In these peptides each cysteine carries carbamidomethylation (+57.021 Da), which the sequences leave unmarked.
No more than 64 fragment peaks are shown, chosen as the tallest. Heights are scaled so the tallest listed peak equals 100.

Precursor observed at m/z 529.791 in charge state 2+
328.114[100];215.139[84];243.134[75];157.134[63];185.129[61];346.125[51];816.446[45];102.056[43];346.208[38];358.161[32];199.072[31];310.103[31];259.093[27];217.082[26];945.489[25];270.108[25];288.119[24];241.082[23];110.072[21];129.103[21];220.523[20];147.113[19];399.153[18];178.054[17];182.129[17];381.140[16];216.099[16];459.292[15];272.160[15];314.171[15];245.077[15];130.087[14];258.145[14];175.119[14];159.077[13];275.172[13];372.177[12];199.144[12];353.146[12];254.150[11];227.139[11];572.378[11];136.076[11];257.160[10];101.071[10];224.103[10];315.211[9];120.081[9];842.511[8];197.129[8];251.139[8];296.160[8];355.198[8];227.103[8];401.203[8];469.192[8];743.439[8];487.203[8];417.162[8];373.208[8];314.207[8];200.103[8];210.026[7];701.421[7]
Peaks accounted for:
mz,ion
147.11,y1
275.17,y2
346.21,y3
459.29,y4
572.38,y5
701.42,y6
816.45,y7
945.49,y8
243.13,b2
358.16,b3
487.20,b4
129.10,y1-H2O
130.09,y1-NH3
257.16,y2-H2O
258.15,y2-NH3
469.19,b4-H2O
215.14,a2
101.07,Imm-Q
102.06,Imm-E
First choice: LEDELIAQK
Confidence: secure, 99%
Could also be: nothing close
PTMs: none; Formula: C46H79N11O17; Calculated monoisotopic mass: 1057.5655 Da; Share of listed intensity explained: 36%; Cleavages seen: 8 of 8; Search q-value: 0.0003; Observed mass: 1057.567 Da; Order not shown by the fragments: none

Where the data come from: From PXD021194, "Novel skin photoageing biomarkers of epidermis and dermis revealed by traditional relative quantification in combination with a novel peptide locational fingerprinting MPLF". Taxonomy: Homo sapiens. Sample details: material: skin epidermis. Protease: trypsin. Peptides were fragmented with HCD and the spectra were recorded on Q Exactive.